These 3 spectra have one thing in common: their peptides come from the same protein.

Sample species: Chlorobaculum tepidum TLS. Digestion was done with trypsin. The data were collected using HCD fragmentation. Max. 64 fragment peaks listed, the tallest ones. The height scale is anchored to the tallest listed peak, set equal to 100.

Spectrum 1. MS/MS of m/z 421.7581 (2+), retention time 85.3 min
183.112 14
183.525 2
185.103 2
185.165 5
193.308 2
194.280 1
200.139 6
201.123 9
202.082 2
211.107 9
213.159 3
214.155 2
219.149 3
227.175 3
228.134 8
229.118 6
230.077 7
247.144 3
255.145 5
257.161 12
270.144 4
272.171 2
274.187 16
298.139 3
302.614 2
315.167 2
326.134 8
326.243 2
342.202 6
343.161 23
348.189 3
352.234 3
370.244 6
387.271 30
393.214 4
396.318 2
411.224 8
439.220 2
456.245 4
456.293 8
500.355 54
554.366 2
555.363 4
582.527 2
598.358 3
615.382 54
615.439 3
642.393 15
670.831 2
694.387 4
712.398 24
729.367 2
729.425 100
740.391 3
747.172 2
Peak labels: 274.187 -> y2 | 387.271 -> y3 | 500.355 -> y4 | 615.382 -> y5 | 729.425 -> y6 | 228.134 -> b2 | 343.161 -> b3 | 456.245 -> b4 | 257.161 -> y2-NH3 | 370.244 -> y3-NH3 | 598.358 -> y5-NH3 | 712.398 -> y6-NH3 | 211.107 -> b2-NH3 | 326.134 -> b3-NH3 | 439.220 -> b4-NH3 | 200.139 -> a2 | 315.167 -> a3 | 185.165 -> LV-CO internal | 201.123 -> DL-CO internal | 202.082 -> ND-CO internal | 213.159 -> LV internal | 227.175 -> LL internal | 229.118 -> DL internal | 230.077 -> ND internal | 326.243 -> LLV internal | 342.202 -> DLL internal
Likeliest peptide: INDLLVR [99%]

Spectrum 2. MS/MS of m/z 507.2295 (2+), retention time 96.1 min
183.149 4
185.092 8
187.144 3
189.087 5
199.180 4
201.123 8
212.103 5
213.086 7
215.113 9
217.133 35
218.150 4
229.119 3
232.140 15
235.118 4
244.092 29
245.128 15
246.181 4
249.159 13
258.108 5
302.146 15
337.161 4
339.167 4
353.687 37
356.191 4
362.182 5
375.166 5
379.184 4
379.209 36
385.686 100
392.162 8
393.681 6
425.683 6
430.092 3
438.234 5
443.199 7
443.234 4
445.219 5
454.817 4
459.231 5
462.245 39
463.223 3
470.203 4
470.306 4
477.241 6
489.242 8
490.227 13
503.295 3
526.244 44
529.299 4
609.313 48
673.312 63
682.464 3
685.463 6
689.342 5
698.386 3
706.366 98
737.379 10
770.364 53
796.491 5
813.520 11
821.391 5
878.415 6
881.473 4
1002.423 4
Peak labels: 232.140 -> y2 | 379.209 -> y3 | 526.244 -> y4 | 673.312 -> y5 | 337.161 -> y5 2+ | 770.364 -> y6 | 385.686 -> y6 2+ | 443.199 -> y7 2+ | 244.092 -> b3 | 215.113 -> y2-NH3 | 362.182 -> y3-NH3 | 462.245 -> y4-CH4SO | 609.313 -> y5-CH4SO | 706.366 -> y6-CH4SO | 353.687 -> y6-CH4SO 2+ | 821.391 -> y7-CH4SO | 878.415 -> y8-CH4SO | 470.203 -> b5-H2O | 185.092 -> DP-CO internal | 213.086 -> DP internal | 217.133 -> PF-CO internal | 245.128 -> PF internal | 392.162 -> PFM(+15.99) internal
Likeliest peptide: AGDPFM(+15.99)FGR [99%]

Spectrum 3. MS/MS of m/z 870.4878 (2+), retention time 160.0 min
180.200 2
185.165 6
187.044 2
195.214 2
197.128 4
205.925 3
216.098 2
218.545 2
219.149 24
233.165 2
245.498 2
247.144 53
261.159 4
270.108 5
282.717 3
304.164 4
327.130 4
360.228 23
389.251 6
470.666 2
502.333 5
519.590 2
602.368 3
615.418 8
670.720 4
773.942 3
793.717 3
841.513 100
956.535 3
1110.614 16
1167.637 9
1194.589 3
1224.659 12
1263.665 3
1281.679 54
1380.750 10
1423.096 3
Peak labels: 389.251 -> y3 | 502.333 -> y4 | 615.418 -> y5 | 841.513 -> y7 | 956.535 -> y8 | 1110.614 -> y10 | 1167.637 -> y11 | 1224.659 -> y12 | 1281.679 -> y13 | 1380.750 -> y14 | 247.144 -> b2 | 360.228 -> b3 | 1263.665 -> y13-H2O | 219.149 -> a2 | 233.165 -> FL-CO internal | 261.159 -> FL internal | 270.108 -> PGD internal | 327.130 -> GPGD internal
Likeliest peptide: VFLVGGGPGDPELLTIR [99%]

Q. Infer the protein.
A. uroporphyrinogen-III C-methyltransferase (cobA, Q8KFD7).

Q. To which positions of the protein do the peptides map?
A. VFLVGGGPGDPELLTIR (8-24), INDLLVR (75-81), AGDPFMFGR (94-102).

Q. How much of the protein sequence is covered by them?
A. Residue count: 33 covered of 267 total (12%).